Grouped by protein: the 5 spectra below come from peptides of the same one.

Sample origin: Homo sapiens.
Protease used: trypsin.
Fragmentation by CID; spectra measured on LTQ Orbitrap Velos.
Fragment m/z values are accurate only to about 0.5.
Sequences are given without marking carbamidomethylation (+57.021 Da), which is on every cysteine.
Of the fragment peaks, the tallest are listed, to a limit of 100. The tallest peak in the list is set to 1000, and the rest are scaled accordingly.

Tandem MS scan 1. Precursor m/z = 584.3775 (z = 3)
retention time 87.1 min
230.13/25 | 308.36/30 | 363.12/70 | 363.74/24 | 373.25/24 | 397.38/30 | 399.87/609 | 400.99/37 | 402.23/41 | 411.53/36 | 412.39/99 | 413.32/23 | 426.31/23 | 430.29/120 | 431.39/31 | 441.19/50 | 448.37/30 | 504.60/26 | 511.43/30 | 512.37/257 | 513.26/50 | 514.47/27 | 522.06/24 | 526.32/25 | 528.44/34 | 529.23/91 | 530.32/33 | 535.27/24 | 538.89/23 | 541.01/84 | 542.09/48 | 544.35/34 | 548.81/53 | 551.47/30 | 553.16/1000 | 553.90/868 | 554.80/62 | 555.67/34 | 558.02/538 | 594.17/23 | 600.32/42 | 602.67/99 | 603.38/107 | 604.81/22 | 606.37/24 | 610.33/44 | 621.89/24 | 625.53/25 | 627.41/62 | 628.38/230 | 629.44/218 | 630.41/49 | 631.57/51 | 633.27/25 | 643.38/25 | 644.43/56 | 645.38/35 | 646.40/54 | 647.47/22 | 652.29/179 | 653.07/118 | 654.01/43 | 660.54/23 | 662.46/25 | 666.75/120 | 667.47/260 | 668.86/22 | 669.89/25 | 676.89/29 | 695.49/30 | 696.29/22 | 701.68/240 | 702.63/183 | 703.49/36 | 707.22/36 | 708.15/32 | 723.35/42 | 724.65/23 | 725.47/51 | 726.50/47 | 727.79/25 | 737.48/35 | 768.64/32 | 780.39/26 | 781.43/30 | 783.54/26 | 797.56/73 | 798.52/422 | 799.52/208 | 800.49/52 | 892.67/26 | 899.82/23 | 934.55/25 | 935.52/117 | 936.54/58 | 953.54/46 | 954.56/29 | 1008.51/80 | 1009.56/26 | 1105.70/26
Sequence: ESK[Label:2H(4)]VVVPPLPGK[Label:2H(4)]AFLR[Label:13C(6)]
ID confidence: near certain
Alternative assignments: -
Annotation: 512.37 y4; 644.43 y5; 701.68 y6; 798.52 y7; 399.87 y7++; 1105.70 y10; 553.16 y10++; 603.38 y11++; 652.29 y12++; 448.37 b4; 646.40 b6; 953.54 b9; 430.29 b4-H2O; 529.23 b5-H2O; 628.38 b6-H2O; 935.52 b9-H2O; 431.39 b4-H2O 13C; 513.26 y4 13C; 647.47 b6 13C; 799.52 y7 13C; 936.54 b9-H2O 13C; 954.56 b9 13C

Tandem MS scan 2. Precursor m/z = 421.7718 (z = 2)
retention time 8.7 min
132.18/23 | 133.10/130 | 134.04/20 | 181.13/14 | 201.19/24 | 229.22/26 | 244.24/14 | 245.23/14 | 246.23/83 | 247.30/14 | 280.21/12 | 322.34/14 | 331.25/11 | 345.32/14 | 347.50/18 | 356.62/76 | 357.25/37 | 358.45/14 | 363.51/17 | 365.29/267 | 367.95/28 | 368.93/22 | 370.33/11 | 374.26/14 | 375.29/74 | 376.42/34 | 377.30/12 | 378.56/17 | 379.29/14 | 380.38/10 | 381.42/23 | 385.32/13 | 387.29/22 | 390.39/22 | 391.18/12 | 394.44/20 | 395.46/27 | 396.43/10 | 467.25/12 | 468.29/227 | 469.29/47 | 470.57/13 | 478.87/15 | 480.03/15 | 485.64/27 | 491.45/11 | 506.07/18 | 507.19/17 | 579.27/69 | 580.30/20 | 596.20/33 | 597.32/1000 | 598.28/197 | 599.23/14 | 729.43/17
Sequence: LK[Label:2H(4)]ESTVR[Label:13C(6)]
ID confidence: near certain
Alternative assignments: -
Annotation: 381.42 y3; 468.29 y4; 597.32 y5; 365.29 y6++; 246.23 b2; 375.29 b3; 579.27 y5-H2O; 229.22 b2-NH3; 357.25 b3-H2O; 469.29 y4 13C; 598.28 y5 13C

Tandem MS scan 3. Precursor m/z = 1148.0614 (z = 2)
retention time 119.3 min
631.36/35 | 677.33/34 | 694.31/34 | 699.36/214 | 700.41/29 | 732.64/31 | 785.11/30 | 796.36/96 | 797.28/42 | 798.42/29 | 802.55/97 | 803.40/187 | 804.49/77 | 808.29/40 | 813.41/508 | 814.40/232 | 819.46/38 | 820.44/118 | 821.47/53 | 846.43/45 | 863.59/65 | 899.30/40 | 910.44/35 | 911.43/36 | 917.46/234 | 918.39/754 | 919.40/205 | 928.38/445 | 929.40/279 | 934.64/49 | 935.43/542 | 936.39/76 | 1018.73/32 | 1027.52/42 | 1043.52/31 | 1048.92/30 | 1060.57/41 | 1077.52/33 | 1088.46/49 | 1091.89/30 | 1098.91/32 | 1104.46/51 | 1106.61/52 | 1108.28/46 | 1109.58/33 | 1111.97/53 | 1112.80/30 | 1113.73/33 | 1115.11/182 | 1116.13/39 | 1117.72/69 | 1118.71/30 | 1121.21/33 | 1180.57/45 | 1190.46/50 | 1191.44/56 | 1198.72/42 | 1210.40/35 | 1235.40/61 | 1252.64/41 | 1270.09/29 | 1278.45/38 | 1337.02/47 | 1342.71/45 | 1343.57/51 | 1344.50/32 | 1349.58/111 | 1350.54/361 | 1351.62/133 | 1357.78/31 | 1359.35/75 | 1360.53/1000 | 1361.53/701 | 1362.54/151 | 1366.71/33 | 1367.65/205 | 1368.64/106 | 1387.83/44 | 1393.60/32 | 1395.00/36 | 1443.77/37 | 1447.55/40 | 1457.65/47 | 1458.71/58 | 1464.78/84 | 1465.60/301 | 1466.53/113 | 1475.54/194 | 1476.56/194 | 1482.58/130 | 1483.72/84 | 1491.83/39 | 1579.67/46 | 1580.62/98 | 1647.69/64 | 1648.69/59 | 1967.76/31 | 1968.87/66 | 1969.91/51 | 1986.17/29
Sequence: QLPFR[Label:13C(6)]GDDGIFDDNFIEER[Label:13C(6)]
ID confidence: near certain
Alternative assignments: -
Annotation: 699.36 y5; 813.41 y6; 928.38 y7; 1043.52 y8; 1190.46 y9; 1360.53 y11; 1475.54 y12; 1647.69 y14; 1027.52 y17++; 820.44 b7; 935.43 b8; 1252.64 b11; 1367.65 b12; 1482.58 b13; 910.44 y7-H2O; 911.43 y7-NH3; 1343.57 y11-NH3; 1457.65 y12-H2O; 1458.71 y12-NH3; 631.36 b5-NH3; 803.40 b7-NH3; 917.46 b8-H2O; 918.39 b8-NH3; 1088.46 b10-NH3; 1349.58 b12-H2O; 1350.54 b12-NH3; 1464.78 b13-H2O; 1465.60 b13-NH3; 1579.67 b14-NH3; 1968.87 b17-NH3; 677.33 a6; 1077.52 a10; 700.41 y5 13C; 804.49 b7-NH3 13C; 814.40 y6 13C; 821.47 b7 13C; 919.40 b8-NH3 13C; 929.40 y7 13C; 936.39 b8 13C; 1344.50 y11-NH3 13C; 1351.62 b12-NH3 13C; 1361.53 y11 13C; 1368.64 b12 13C; 1466.53 b13-NH3 13C; 1476.56 y12 13C; 1483.72 b13 13C; 1648.69 y14 13C; 1969.91 b17-NH3 13C

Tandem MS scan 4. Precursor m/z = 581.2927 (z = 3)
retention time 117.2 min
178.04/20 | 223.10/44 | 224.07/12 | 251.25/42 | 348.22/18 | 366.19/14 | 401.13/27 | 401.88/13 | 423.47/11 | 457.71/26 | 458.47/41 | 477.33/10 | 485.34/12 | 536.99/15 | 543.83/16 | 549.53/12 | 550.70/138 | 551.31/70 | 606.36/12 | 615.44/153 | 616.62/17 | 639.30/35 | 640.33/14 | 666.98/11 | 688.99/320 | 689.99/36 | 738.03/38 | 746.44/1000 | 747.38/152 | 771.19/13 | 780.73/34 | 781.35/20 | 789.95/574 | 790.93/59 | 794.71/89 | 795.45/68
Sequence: YSDFEWLR[Label:13C(6)]SELER[Label:13C(6)]
ID confidence: near certain
Alternative assignments: -
Annotation: 639.30 y5; 401.13 y6++; 457.71 y7++; 550.70 y8++; 615.44 y9++; 688.99 y10++; 746.44 y11++; 789.95 y12++; 251.25 b2; 223.10 a2; 640.33 y5 13C

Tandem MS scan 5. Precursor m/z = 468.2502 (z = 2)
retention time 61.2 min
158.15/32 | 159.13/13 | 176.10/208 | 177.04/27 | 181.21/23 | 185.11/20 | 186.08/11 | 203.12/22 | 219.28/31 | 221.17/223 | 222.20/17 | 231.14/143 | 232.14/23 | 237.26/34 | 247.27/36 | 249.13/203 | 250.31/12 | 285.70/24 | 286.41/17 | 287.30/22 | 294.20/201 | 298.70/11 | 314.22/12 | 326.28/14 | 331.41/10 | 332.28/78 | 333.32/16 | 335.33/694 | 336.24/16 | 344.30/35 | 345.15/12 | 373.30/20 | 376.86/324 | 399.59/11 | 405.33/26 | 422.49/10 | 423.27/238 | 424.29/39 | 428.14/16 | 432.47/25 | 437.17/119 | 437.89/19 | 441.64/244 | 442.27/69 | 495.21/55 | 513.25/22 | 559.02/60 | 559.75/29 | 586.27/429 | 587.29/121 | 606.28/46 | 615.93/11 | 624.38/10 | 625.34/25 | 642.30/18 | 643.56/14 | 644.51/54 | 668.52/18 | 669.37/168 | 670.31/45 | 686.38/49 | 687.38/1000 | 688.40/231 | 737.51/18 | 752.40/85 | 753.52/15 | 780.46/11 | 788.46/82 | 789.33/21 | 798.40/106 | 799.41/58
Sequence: FTTYEIR[Label:13C(6)]
ID confidence: near certain
Alternative assignments: -
Annotation: 181.21 y1; 294.20 y2; 423.27 y3; 586.27 y4; 687.38 y5; 344.30 y5++; 788.46 y6; 249.13 b2; 513.25 b4; 405.33 y3-H2O; 669.37 y5-H2O; 335.33 y5-H2O++; 231.14 b2-H2O; 332.28 b3-H2O; 495.21 b4-H2O; 221.17 a2; 424.29 y3 13C; 587.29 y4 13C; 688.40 y5 13C; 789.33 y6 13C

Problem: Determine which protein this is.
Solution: Sorting nexin-3 (SNX3, O60493).

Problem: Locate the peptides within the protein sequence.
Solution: FTTYEIR (46-52), LKESTVR (62-68), YSDFEWLRSELER (71-83), ESKVVVPPLPGKAFLR (84-99), QLPFRGDDGIFDDNFIEER (100-118).

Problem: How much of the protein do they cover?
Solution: Coverage by residue: 62 of 162 (38%).